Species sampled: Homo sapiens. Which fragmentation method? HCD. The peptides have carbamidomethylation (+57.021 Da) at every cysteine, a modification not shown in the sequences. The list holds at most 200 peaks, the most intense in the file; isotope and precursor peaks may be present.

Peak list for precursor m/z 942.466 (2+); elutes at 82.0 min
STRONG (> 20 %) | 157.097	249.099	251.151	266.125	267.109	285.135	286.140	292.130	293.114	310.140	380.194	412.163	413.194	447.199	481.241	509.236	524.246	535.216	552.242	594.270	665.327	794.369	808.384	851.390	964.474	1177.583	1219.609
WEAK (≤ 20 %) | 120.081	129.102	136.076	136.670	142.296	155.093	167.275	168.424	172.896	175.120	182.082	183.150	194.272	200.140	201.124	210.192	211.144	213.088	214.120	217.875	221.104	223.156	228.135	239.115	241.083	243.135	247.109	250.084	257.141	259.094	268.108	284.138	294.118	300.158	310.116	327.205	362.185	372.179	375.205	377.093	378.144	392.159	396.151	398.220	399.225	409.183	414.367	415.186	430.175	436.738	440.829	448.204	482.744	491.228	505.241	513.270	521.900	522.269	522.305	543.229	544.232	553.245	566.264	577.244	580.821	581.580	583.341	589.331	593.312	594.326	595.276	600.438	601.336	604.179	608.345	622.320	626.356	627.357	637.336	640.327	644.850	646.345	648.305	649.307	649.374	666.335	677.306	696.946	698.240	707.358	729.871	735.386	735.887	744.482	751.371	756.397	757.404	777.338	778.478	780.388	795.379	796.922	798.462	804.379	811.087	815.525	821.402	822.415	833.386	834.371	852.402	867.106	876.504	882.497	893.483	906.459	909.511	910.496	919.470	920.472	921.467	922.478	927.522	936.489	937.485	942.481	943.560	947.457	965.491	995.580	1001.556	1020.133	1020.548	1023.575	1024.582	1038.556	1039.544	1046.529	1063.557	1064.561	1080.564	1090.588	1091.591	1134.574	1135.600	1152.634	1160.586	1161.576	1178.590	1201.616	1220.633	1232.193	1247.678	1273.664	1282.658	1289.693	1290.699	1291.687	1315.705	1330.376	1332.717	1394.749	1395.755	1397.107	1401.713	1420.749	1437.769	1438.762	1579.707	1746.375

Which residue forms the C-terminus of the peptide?
Y, tyrosine.

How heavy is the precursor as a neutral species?
With 1.00728 as the proton mass, (m/z − 1.00728) × 2 = 1882.917 Da.

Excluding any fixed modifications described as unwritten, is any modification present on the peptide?
Yes. To be listed: carbamylation on the N-terminus.

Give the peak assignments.
182.082 y1 +Y, 310.140 y2 +Q, 447.199 y3 +H, 594.270 y4 +F, 707.358 y5 +I, 821.402 y6 +N, 920.472 y7 +V, 1090.588 y9 +GI, 1219.609 y10 +E, 1332.717 y11 +L, 735.386 y12^2 +H, 157.097 b1 +(+43.01)-L, 415.186 b3 +EE, 552.242 b4 +H, 665.327 b5 +L, 794.369 b6 +E, 851.390 b7 +G, 964.474 b8 +I, 482.744 b8^2, 1063.557 b9 +V, 1177.583 b10 +N, 1290.699 b11 +I, 1437.769 b12 +F, 292.130 y2-H2O, 293.114 y2-NH3, 430.175 y3-NH3, 577.244 y4-NH3, 804.379 y6-NH3, 1201.616 y10-H2O, 833.386 b7-H2O, 1160.586 b10-NH3, 1273.664 b11-NH3, 637.336 b11-NH3^2, 129.102 a1, 524.246 a4, 300.158 internal-LEG, 327.205 internal-IVN, 362.185 internal-EHL-H2O, 375.205 internal-NIF, 378.144 internal-EEH-H2O, 380.194 internal-EHL, 396.151 internal-EEH, 398.220 internal-IFH, 399.225 internal-EGIV, 413.194 internal-FHQ, 509.236 internal-EEHL, 120.081 immonium F, 136.076 immonium Y, 294.118 y2-NH3+i, 448.204 y3+i, 553.245 b4+i, 595.276 y4+i, 666.335 b5+i, 735.887 y12^2+i, 795.379 b6+i, 1064.561 b9+i, 1091.591 y9+i, 1178.590 b10+i, 1438.762 b12+i

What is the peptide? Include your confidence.
(+43.01)-LEEHLEGIVNIFHQY 99%

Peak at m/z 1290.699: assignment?
m/z 1290.699 = b11; the first 11 residues (LEEHLEGIVNI), charge 1+.

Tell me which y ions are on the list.
y1, y2, y3, y4, y5, y6, y7, y9, y10, y11 and y12.

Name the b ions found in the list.
b1, b3, b4, b5, b6, b7, b8, b9, b10, b11 and b12.

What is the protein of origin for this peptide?
Protein S100-A12 (S100A12, P80511), residues 4 to 18.